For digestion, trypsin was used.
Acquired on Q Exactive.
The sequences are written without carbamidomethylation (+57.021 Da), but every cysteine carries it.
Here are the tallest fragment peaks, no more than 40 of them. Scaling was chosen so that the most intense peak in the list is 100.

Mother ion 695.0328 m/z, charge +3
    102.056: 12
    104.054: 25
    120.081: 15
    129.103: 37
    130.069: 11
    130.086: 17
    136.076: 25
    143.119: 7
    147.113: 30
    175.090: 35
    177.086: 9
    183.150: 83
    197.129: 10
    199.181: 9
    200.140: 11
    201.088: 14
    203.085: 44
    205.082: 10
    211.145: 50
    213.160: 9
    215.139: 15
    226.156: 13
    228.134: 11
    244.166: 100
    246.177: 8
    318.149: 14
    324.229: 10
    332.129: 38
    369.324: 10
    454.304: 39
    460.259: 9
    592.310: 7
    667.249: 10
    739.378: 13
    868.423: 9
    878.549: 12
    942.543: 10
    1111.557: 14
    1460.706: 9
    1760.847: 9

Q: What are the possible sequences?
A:
1. IPIIADSYVDKEFGTGMVK (prob. 99%)

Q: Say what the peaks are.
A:
  183.150 a2
  211.145 b2
  129.103 y1-H2O
  147.113 y1
  104.054 imm(M)
  136.076 imm(Y)
  130.086 y1-NH3
  120.081 imm(F)
  1111.557 y10
  739.378 y7
  102.056 imm(E)
  324.229 b3
  1460.706 y13
  868.423 y8
  246.177 y2
  592.310 y6

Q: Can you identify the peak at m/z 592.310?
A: It is y6 at m/z 592.310: the last 6 residues (GTGMVK), charge 1+.

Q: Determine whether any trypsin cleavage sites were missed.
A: Cleavage was missed after K11, for a total of 1.

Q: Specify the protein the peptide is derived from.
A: Valine--tRNA ligase (valS, A0A0B7H1N8, Treponema phagedenis), residues 268 to 286; it is shared, with other genes numbering 1.

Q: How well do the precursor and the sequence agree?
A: Theoretical m/z 695.0309; mass error +2.8 ppm.